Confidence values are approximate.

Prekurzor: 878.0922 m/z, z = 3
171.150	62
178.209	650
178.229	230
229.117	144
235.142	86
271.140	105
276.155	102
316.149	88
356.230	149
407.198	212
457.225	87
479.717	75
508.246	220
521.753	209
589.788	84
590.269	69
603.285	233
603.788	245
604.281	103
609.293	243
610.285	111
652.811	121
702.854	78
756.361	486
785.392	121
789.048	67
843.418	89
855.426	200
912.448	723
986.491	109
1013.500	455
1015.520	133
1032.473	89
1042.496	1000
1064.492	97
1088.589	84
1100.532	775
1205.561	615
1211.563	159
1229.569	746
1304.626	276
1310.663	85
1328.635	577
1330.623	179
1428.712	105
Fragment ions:
276.16: y2 +EK
407.20: y3 +M
508.25: y4 +T
609.29: y5 +T
756.36: y6 +F
855.43: y7 +V
912.45: y8 +G
1013.50: y9 +T
1100.53: y10 +S
1229.57: y11 +E
1328.64: y12 +V
356.23: b2 +IK[+114.0429]
785.39: b6
457.23: b8++ +GA
1042.50: b9 +E
521.75: b9++
1205.56: b10 +Y
603.29: b10++
1304.63: b11 +V
652.81: b11++
1211.56: y11-H2O
229.12: int. VE
316.15: int. VES
603.79: b10++ isotope
ID: IK[+114.0429]WGDAGAEYVVESTGVFTTMEK
ID confidence: high
Alternatives: none close
Modified residues: a diglycine remnant of ubiquitin on K2 | Formula: C117H178N28O39S | Calculated monoisotopic mass: 2631.2527 Da | Precursor mass error: +0.8 ppm | Intensity explained: 75% | Bonds covered: 16 of 22

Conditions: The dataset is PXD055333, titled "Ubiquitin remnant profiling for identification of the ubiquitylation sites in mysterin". Derived from Homo sapiens. Conditions of this sample: strain: HEK293T; material: cells; genotype: mysterin RING finger and RZ finger mutant (H4014N/H4509A) overexpression; extract: K-ε-GG ubiquitin remnant peptide enrichment. The protease used was trypsin. Setup: Orbitrap Fusion Lumos, HCD.